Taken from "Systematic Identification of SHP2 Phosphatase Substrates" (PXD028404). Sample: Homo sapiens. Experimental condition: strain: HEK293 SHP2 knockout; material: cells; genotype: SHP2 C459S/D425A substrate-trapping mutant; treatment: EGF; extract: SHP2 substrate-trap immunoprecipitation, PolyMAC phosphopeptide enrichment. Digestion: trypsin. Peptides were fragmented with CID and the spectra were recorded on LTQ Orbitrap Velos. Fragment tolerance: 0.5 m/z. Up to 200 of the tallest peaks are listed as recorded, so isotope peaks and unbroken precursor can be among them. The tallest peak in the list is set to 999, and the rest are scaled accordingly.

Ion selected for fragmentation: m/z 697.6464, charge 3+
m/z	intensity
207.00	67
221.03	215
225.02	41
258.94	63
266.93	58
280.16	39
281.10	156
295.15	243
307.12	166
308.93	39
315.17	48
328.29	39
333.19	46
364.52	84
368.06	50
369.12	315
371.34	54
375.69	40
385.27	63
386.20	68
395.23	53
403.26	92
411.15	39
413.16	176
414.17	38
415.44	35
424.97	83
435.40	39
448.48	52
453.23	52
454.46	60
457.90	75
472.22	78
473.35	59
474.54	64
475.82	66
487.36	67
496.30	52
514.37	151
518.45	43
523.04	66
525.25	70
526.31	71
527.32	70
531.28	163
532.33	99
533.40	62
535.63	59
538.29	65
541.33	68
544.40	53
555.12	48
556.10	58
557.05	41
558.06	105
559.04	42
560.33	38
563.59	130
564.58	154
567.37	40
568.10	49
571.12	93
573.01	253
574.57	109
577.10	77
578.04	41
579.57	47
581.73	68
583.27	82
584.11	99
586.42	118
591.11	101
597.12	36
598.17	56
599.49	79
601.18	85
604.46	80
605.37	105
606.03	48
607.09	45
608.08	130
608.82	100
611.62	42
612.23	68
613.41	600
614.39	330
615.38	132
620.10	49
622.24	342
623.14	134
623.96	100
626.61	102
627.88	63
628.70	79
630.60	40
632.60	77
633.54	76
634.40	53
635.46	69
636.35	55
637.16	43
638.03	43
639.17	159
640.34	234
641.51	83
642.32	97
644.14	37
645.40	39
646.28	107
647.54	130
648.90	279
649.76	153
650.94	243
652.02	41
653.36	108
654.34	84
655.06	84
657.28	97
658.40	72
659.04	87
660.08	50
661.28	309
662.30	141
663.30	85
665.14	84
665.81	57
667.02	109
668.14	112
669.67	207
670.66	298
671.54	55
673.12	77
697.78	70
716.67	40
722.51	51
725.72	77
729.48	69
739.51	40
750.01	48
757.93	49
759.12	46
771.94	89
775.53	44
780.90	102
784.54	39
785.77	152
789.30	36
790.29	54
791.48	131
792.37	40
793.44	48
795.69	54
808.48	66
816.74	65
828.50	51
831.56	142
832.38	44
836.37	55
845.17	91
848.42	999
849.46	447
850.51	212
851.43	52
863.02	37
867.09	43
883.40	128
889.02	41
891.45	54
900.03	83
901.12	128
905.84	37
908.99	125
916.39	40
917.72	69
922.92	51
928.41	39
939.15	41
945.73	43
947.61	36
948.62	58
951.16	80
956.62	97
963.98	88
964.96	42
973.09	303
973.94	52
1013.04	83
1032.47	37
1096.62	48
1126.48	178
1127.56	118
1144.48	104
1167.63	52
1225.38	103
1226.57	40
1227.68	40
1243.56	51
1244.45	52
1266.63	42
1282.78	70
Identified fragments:
791.48  y6
848.42  y7 +G
424.97  y7²⁺
1144.48  b9
573.01  b9²⁺
1243.56  b10 +V
622.24  b10²⁺
650.94  b11²⁺ +G
780.90  b13²⁺ +LM(ox)
908.99  b15²⁺ +QQ
973.09  b16²⁺ +Q
661.28  y5-NH3
640.34  b6-H2O
883.40  b7-H2O
613.41  b10-H2O²⁺
900.03  b15-H2O²⁺
403.26  y3 or b4
531.28  y4 or y9²⁺
845.17  y13²⁺ or b14²⁺
641.51  b6-H2O+i
662.30  y5-NH3+i
792.37  y6+i
849.46  y7+i
ID: EDSARVY(ph)ENVGLM(ox)QQQK
Conf.: 0.90
Next best: EDS(ph)ARVYENVGLM(ox)QQQK (prob. 0.05)
PTMs: phosphorylation on Y7 and oxidation on M13 | Calculated monoisotopic mass: 2089.9140 Da | Precursor mass error: +1.6 ppm | Intensity explained: 27% | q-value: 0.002 | From protein: Tyrosine-protein phosphatase non-receptor type 11 (PTPN11, Q06124) | Species: Homo sapiens | Precursor neutral mass: 2089.917 Da